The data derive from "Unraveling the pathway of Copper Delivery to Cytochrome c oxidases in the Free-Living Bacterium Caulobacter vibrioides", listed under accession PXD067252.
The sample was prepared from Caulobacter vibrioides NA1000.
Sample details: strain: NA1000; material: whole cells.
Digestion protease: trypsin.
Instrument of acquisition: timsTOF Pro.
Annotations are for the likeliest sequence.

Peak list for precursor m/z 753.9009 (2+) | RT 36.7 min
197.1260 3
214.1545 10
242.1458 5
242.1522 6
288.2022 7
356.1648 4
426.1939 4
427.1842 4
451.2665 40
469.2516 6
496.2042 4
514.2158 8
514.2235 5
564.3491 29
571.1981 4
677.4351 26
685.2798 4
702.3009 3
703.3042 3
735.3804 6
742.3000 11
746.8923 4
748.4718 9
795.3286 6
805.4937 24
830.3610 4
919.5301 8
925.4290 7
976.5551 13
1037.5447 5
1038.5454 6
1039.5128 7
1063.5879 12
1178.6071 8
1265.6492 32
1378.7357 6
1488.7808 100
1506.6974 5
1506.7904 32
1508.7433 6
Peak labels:
  451.27 y(3)
  1506.79 p
  1265.65 y(12)
  564.35 y(4)
  677.44 y(5)
  805.49 y(7)
  976.56 y(9)
  1063.59 y(10)
  742.30 b(8)-NH3
  214.15 a(2)
  748.47 y(6)
  919.53 y(8)
  514.22 b(5)-NH3
  1178.61 y(11)
  1039.51 b(11)-NH3
  925.43 b(10)-H2O
  288.20 y(2)
  242.15 b(2)
  1378.74 y(13)
  426.19 b(4)-H2O
  830.36 b(9)
  427.18 b(4)-NH3
  685.28 b(7)-NH3
  702.30 b(7)
Putative peptide: QISDSGNGALIYLR
Reliability: 99%
Modified residues: none
Chemical formula: C65H107N19O22
Theoretical neutral mass: 1505.7838 Da
Mass error: +2.3 ppm
Share of listed intensity explained: 65%
Backbone bonds with an ion: 12 of 13
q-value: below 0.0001
Protein's organism: Caulobacter vibrioides
Observed mass: 1505.787 Da
Residues whose order the peaks leave open: L13-R14